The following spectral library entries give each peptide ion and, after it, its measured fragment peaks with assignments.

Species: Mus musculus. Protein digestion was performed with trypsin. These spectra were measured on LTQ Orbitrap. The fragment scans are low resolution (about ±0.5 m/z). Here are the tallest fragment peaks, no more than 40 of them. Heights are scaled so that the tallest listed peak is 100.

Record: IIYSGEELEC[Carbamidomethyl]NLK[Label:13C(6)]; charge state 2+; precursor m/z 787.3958
412.31 [12]
425.25 [10]
524.23 [10]
527.43 [4]
540.26 [14] "y4"
541.40 [5] "y4 iso1"
638.38 [5]
664.80 [4]
665.58 [6] "y11-H2O++"
669.48 [16] "y5"
671.28 [7]
673.72 [5]
674.37 [41] "y11++"
702.76 [9]
725.61 [14]
726.59 [9]
743.40 [5]
769.33 [19]
770.33 [4]
778.16 [100] "precursor-H2O++"
885.46 [15]
886.52 [5]
905.46 [10] "b8"
911.61 [9] "y7"
995.84 [4]
1032.56 [39]
1033.50 [17]
1034.44 [13]
1040.62 [5] "y8"
1053.31 [4]
1089.33 [5]
1097.67 [14] "y9"
1104.67 [5]
1131.54 [12]
1132.66 [6]
1161.45 [8]
1184.70 [15] "y10"
1202.63 [6]
1347.83 [18] "y11"
1421.71 [9] "b12"
Probability correct: 99%

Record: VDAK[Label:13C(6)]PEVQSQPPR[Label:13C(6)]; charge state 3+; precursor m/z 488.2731
215.11 [12] "b2"
216.20 [7]
332.70 [8]
350.83 [6] "y6-H2O++"
359.77 [11] "y6++"
375.29 [86] "y3"
397.34 [29]
428.55 [11]
432.84 [10]
437.24 [30] "b8++"
443.54 [14]
446.87 [41]
452.12 [31]
458.16 [7]
462.74 [11]
470.47 [23]
471.68 [12]
473.85 [7] "y8++"
476.59 [100]
479.12 [74]
479.94 [14]
503.46 [16] "y4"
522.34 [6] "y9++"
535.99 [33] "b10-H2O++"
544.76 [43] "b10++"
545.55 [7]
553.35 [7]
571.38 [28]
589.64 [9] "y10++"
590.46 [38] "y5"
610.58 [15]
615.78 [27]
616.49 [12]
624.84 [74] "y11++"
673.24 [13]
682.39 [32] "y12++"
745.40 [14] "b7"
799.50 [6] "y7-H2O"
873.49 [12] "b8"
892.54 [6]
Probability correct: 99%

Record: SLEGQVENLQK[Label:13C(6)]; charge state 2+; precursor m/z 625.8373
297.10 [15]
394.29 [13] "y3"
479.37 [11]
491.27 [12] "y4-NH3"
494.61 [17]
507.58 [10]
508.40 [45] "y4"
515.27 [18] "b5"
516.75 [14]
517.62 [10]
518.74 [20]
525.77 [35] "y9++"
531.39 [9]
538.33 [9]
539.68 [57]
595.39 [14]
596.13 [16]
597.42 [16] "b6-NH3"
603.96 [29]
605.00 [24]
607.41 [15]
608.35 [53]
610.16 [10]
614.41 [31] "b6"
616.36 [14]
617.17 [100] "precursor-H2O++"
618.00 [33]
619.58 [11]
637.52 [94] "y5"
708.53 [10]
736.49 [81] "y6"
743.24 [20] "b7"
857.59 [13] "b8"
864.46 [11] "y7"
921.42 [85] "y8"
953.34 [12]
970.58 [21] "b9"
1033.72 [12]
1050.78 [24] "y9"
1098.54 [47] "b10"
Probability correct: 99%

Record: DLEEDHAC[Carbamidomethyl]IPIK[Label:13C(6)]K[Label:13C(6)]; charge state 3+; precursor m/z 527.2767
183.21 [1]
201.09 [13] "a2"
229.05 [6] "b2"
249.27 [1]
445.55 [1]
476.97 [1]
489.12 [7] "y12+++"
489.89 [4]
496.64 [2]
497.48 [6] "y4"
509.51 [2]
512.33 [4]
515.46 [5]
516.17 [1]
518.05 [1]
547.43 [4] "y9++"
548.10 [1]
586.53 [1]
602.54 [1]
603.21 [7]
610.60 [2]
612.02 [22] "y10++"
658.34 [2]
659.02 [1]
660.03 [6]
667.35 [23] "y11-H2O++"
668.01 [9]
674.85 [2]
675.98 [26]
676.69 [100] "y11++"
723.51 [2]
738.10 [3]
811.59 [2]
836.60 [1]
952.53 [1]
970.32 [2] "b8"
Probability correct: 99%

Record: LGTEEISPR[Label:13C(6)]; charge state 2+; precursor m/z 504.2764
278.30 [3] "y2"
365.30 [15] "y3"
383.18 [2] "b4-H2O"
401.24 [2] "b4"
410.33 [14] "y7-H2O++"
419.36 [4] "y7++"
473.25 [3]
477.77 [1]
478.44 [7] "y4"
486.28 [4]
495.30 [100] "precursor-H2O++"
495.92 [6]
512.22 [2] "b5-H2O"
530.30 [2] "b5"
607.37 [11] "y5"
625.40 [5] "b6-H2O"
643.38 [4] "b6"
712.47 [2] "b7-H2O"
730.38 [1] "b7"
736.38 [3] "y6"
837.52 [2] "y7"
894.62 [2]
Probability correct: 99%